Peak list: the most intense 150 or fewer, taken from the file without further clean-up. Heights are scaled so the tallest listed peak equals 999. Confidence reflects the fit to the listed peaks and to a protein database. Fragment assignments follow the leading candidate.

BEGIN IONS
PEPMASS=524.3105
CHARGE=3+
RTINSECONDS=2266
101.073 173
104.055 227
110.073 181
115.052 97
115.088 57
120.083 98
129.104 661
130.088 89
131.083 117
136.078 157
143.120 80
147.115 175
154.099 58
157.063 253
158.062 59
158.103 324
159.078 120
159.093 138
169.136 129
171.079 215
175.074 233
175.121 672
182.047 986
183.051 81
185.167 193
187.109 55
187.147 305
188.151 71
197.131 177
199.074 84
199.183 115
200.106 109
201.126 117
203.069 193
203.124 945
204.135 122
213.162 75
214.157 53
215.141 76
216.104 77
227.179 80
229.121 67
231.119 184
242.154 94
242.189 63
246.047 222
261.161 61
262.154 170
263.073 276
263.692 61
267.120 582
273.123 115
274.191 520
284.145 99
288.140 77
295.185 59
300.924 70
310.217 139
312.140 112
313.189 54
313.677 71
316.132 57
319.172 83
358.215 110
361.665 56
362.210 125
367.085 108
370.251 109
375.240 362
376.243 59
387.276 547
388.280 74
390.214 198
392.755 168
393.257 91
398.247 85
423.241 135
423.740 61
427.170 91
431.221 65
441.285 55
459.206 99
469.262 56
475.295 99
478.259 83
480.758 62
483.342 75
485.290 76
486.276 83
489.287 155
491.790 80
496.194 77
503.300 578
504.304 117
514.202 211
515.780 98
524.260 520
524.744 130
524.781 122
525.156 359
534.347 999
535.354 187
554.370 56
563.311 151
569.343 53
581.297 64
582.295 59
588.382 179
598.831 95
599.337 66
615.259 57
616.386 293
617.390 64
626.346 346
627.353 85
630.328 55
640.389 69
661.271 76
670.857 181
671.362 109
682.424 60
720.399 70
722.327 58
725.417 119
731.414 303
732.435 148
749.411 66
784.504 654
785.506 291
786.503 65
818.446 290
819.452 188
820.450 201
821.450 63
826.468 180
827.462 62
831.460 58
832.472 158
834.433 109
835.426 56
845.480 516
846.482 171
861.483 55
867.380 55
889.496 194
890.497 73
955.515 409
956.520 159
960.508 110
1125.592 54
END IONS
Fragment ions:
- y1, 175.121
- y2, 262.154
- y3, 375.240
- y4, 503.300
- y5, 616.386
- y6, 731.414
- y7, 818.446
- b2, 242.189
- b3, 370.251
- b5, 554.370
- y3-NH3, 358.215
- y4-H2O, 485.290
- y4-NH3, 486.276
- b9-H2O++, 469.262
- imm Q, 101.073
- y3 M+1, 376.243
- y4 M+1, 504.304
- y5 M+1, 617.390
- y7 M+1, 819.452
ID: IKQIAQASDIQLSR
Estimated probability: 99%
Could also be: none found
Calculated mass: 1569.8839 Da
Bond coverage: 10 of 13
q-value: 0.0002
Residues whose order the peaks leave open: I1-K2, I4-A5, Q6-A7

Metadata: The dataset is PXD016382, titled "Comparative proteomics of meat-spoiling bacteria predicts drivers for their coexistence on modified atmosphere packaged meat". Sample conditions: material: bacterial cells; medium: meat simulation medium; time: exponential growth phase. The sample was digested using trypsin. Note that the data were acquired on Q Exactive HF-X with HCD fragmentation.